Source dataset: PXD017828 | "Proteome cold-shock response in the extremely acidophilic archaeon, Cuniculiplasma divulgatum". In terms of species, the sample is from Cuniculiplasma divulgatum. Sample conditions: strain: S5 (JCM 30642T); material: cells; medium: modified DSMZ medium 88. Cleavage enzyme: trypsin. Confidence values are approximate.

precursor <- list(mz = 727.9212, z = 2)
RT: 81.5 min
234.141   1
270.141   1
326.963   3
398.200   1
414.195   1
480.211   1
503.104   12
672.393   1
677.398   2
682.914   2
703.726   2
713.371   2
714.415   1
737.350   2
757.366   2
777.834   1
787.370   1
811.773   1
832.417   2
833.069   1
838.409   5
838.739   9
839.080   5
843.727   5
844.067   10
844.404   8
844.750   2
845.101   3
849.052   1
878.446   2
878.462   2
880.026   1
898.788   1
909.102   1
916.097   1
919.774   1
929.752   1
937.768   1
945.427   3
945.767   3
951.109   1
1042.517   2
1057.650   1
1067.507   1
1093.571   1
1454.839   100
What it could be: {"TPAQIALNWLLSK": "fairly high, 90%"}
Calculated monoisotopic mass: 1453.8293 Da | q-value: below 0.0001 | Measured neutral mass: 1453.828 Da
Fragment annotation: y_2 = 234.141; b_3 = 270.141; b_4 = 398.200; y_12^2+ = 677.398; y_9 = 1057.650